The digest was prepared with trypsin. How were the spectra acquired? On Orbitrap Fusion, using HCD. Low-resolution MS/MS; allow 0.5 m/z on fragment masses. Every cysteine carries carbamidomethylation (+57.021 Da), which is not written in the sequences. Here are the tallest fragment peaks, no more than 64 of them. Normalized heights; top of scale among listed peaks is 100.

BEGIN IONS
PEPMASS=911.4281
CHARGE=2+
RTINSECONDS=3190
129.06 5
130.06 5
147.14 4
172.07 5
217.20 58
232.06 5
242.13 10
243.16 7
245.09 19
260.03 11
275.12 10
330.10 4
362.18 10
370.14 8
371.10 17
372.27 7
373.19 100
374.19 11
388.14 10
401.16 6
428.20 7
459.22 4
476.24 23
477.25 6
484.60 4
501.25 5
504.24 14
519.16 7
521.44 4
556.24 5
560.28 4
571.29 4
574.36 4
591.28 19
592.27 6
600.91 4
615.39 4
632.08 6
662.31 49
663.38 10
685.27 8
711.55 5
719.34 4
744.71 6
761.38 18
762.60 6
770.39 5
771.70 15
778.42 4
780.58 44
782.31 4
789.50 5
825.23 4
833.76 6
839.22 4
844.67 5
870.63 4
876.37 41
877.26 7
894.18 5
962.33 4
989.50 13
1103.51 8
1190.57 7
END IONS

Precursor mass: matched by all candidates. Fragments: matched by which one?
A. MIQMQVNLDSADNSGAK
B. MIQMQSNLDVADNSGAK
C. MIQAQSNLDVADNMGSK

B: MIQMQSNLDVADNSGAK. Tally of matched b and y ions: 12 for A, 18 for B and 4 for C.

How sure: 0.99
Peak identities:
* 129.06 = y1-H2O
* 130.06 = y1-NH3
* 147.14 = y1
* 217.20 = a2
* 245.09 = b2
* 275.12 = y3
* 362.18 = y4
* 373.19 = b3
* 374.19 = b3 13C
* 459.22 = y5-NH3
* 476.24 = y5
* 477.25 = y5 13C
* 504.24 = b4
* 591.28 = y6
* 592.27 = y6 13C
* 615.39 = b5-NH3
* 662.31 = y7
* 663.38 = y7 13C
* 719.34 = b6
* 761.38 = y8
* 780.58 = y15-H2O^2
* 789.50 = y15^2
* 876.37 = y9
* 877.26 = y9 13C
* 989.50 = y10
* 1103.51 = y11
* 1190.57 = y12